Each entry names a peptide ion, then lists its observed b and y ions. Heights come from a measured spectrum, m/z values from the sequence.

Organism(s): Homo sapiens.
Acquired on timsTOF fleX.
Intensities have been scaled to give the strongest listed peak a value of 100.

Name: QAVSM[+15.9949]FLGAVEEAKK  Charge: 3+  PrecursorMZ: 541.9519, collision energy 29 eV
793.391 <100> [b7]; 831.457 <75> [y8]; 850.413 <100> [b8]; 921.450 <22> [b9]; 944.541 <86> [y9]; 1091.609 <22> [y10]

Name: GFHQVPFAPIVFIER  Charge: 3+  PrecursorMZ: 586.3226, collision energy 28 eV
776.466 <33> [y6]; 873.519 <26> [y7]; 884.441 <100> [b8]; 944.556 <91> [y8]; 1094.578 <51> [b10]

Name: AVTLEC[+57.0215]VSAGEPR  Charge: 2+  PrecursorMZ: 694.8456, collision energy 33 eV
875.404 <12> [y8]; 931.455 <55> [b9]; 988.477 <12> [b10]; 1004.447 <100> [y9]; 1117.531 <66> [y10]

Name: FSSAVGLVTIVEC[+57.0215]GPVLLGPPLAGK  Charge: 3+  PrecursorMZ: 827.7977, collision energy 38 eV
549.267 <45> [b6]; 662.351 <46> [b7]; 752.466 <12> [y8]; 761.419 <36> [b8]; 860.987 <48> [y17++]; 862.467 <67> [b9];
865.551 <25> [y9]; 910.521 <54> [y18++]; 964.619 <70> [y10]; 975.551 <82> [b10]; 1045.108 <48> [y21++]; 1061.672 <100> [y11];
1074.619 <67> [b11]; 1118.693 <28> [y12]; 1167.659 <45> [y24++]

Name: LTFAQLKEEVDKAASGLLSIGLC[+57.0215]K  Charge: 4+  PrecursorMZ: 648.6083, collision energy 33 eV
790.449 <38> [y7]; 830.951 <7> [y16++]; 844.946 <21> [b16++]; 895.472 <41> [y17++]; 901.488 <100> [b17++]; 903.533 <7> [y8];
931.525 <43> [b8]; 958.030 <13> [b18++]; 959.519 <42> [y18++]; 960.555 <14> [y9]; 1001.546 <10> [b19++]; 1016.061 <30> [y19++];
1047.587 <35> [y10]; 1060.567 <28> [b9]; 1118.624 <76> [y11]; 1159.636 <24> [b10]; 1239.667 <27> [y23++]

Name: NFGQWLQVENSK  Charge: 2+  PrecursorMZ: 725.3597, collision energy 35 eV
633.278 <65> [b5]; 874.421 <52> [b7]; 973.489 <32> [b8]; 1003.521 <58> [y8]; 1131.579 <100> [y9]; 1188.601 <43> [y10]

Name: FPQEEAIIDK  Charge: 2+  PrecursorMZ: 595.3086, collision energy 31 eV
815.393 <53> [b7]; 928.477 <13> [b8]; 945.489 <100> [y8]; 1042.542 <23> [y9]; 1043.504 <39> [b9]

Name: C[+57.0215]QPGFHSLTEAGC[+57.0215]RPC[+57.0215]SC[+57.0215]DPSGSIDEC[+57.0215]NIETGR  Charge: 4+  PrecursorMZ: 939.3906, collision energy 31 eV
849.388 <66> [y7]; 978.431 <88> [y8]; 1053.424 <100> [b18++]; 1093.458 <46> [y9]; 1110.938 <88> [b19++]; 1157.504 <85> [b10];
1206.542 <37> [y10]

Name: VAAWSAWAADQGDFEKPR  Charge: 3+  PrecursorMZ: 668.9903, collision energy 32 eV
882.410 <100> [y15++]; 914.452 <26> [b9]; 917.929 <61> [y16++]; 953.448 <51> [y17++]; 976.485 <61> [y8]; 1091.512 <23> [y9]